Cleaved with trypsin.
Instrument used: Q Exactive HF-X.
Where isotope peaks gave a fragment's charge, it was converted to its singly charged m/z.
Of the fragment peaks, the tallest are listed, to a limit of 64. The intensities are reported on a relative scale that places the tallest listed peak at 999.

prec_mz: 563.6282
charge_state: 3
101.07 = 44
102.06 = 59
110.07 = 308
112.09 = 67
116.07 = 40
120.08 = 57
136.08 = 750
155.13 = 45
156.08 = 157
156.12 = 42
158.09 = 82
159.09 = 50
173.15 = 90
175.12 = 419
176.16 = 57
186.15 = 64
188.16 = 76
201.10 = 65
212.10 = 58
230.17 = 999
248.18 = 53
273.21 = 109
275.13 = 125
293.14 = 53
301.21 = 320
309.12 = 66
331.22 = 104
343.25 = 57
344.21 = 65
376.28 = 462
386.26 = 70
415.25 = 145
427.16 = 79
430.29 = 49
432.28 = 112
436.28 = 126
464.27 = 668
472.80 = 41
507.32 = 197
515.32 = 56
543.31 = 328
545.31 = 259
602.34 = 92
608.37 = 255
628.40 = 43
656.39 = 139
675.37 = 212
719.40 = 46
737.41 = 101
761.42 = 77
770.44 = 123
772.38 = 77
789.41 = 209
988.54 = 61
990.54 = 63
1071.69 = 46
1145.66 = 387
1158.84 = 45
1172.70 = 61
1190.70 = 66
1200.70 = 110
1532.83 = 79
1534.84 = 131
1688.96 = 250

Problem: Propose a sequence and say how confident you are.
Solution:
* (+229.16)-AYPNNYETMK(+229.16): 0.99

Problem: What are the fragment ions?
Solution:
mz,ion
102.06,imm. E
136.08,imm. Y
230.17,cleaved tag
273.21,a1
301.21,b1
376.28,y1
436.28,a2
464.27,b2
507.32,y2
543.31,b3-H2O
608.37,y3
675.37,b4
719.40,y4-H2O
737.41,y4
761.42,a5
772.38,b5-NH3
789.41,b5

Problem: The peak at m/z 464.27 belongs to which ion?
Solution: The ion b2 accounts for m/z 464.27: the first 2 residues (AY), charge 1+.

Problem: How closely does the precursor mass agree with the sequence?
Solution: Calculation gives m/z 563.6288, hence an error of -1.0 ppm.